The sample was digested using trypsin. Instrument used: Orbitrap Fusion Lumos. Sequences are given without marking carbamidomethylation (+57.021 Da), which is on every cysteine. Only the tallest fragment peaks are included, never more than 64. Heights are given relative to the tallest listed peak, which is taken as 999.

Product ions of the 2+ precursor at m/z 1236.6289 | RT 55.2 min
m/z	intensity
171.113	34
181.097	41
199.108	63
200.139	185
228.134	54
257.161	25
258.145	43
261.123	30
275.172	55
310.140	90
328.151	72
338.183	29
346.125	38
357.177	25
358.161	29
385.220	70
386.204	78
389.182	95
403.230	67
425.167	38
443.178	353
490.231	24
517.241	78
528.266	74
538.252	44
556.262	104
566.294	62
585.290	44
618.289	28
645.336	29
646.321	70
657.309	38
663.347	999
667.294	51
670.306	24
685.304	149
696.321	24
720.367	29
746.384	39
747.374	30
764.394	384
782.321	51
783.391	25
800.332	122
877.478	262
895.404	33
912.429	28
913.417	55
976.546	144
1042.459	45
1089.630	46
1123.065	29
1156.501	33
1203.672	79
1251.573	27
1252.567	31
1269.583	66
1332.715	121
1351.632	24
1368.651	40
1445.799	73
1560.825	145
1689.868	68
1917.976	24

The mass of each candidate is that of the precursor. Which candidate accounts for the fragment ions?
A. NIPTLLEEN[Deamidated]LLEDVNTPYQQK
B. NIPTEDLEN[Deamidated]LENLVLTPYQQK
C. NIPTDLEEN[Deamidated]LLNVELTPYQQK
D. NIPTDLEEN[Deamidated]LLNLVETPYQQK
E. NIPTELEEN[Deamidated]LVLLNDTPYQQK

Candidate B.

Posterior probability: 0.99
Ion assignments: int PT-CO (171.113), int PT-H2O (181.097), int PT (199.108), a2 (200.139), b2 (228.134), y2-H2O (257.161), y2-NH3 (258.145), int PY (261.123), y2 (275.172), int PTE-H2O (310.140), int PTE (328.151), int TED (346.125), int LEN (357.177), int EDL (358.161), y3-H2O (385.220), y3-NH3 (386.204), int PYQ (389.182), y3 (403.230), int PTED (443.178), int TPYQ (490.231), int PYQQ (517.241), b5-NH3 (538.252), int PTEDL (556.262), y4 (566.294), y5-NH3 (646.321), y5 (663.347), b6 (670.306), int PTEDLE (685.304), y6-H2O (746.384), y6-NH3 (747.374), y6 (764.394), b7 (783.391), y7 (877.478), b8-NH3 (895.404), b8 (912.429), y8 (976.546), y9 (1089.630), y19²⁺ (1123.065), y10 (1203.672), b11-H2O (1251.573), b11-NH3 (1252.567), b11 (1269.583), y11 (1332.715), y12 (1445.799), y13 (1560.825), y14 (1689.868), y16 (1917.976)